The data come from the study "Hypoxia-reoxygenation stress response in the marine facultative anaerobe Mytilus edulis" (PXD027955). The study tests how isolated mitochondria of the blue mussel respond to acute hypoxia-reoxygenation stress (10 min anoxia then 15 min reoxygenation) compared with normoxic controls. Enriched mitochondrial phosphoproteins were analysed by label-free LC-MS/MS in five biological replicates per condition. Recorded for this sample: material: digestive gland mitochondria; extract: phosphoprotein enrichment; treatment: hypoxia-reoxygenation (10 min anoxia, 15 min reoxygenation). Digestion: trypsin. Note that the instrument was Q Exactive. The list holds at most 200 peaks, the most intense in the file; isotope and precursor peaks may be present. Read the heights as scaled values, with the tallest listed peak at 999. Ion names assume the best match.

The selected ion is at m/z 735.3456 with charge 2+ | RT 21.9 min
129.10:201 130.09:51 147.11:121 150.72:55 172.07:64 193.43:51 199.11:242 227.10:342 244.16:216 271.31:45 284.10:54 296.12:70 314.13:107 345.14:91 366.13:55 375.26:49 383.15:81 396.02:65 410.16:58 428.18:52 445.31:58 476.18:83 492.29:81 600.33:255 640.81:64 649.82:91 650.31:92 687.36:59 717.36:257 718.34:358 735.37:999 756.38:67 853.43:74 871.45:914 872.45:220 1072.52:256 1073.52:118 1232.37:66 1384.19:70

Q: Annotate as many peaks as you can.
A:
y1-H2O: 129.10
y1-NH3: 130.09
y1: 147.11
b2: 172.07
int PT: 199.11
int PE: 227.10
y2: 244.16
int PES-H2O: 296.12
int PES: 314.13
int NPES: 428.18
y6: 600.33
y13-H2O++: 640.81
y13++: 649.82
y7: 687.36
y8-H2O: 756.38
y9-H2O: 853.43
y9: 871.45
y9 M+1: 872.45
y11: 1072.52
y11 M+1: 1073.52

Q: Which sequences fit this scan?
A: GNPESNPSSPTGTPK (confidence 0.99)

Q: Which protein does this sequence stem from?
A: Major facilitator superfamily (MFS) profile domain-containing protein (MEDL_10382, A0A8S3QGH7), residues 176 to 190.